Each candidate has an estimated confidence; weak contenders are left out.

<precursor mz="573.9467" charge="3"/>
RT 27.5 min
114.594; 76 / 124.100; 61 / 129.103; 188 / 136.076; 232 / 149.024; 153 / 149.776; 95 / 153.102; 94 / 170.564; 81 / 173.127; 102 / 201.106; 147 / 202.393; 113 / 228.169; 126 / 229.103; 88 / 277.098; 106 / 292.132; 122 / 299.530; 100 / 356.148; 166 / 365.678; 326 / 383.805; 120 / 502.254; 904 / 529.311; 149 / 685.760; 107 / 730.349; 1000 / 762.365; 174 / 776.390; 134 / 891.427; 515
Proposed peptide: VKEQYQDVPMPEEK (prob. 0.90)
Molecular formula: C75H118N18O26S
Calculated monoisotopic mass: 1718.8185 Da
Explained intensity: 70%
Bonds covered: 4 of 13
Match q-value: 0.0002
Neutral mass: 1718.818 Da
Peak identities: 129.103 (y(1)-H2O) | 136.076 (imm(Y)) | 201.106 (internal PM-CO) | 228.169 (b(2)) | 229.103 (internal PM) | 292.132 (internal QY) | 356.148 (internal PEE) | 365.678 (y(6) 2+) | 502.254 (y(4)) | 730.349 (y(6)) | 891.427 (b(7))

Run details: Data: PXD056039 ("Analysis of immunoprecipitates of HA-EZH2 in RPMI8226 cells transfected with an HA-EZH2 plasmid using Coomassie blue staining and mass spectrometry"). Species: Homo sapiens. The sample: strain: RPMI8226; material: myeloma cell line immunoprecipitate; genotype: transfected with HA-EZH2 plasmid; treatment: anti-HA immunoprecipitation (bait HA-EZH2); extract: anti-HA immunoprecipitate, SDS-PAGE gel band, trypsin digest. Cleaved with trypsin. Instrument: LTQ Orbitrap; fragmentation: HCD.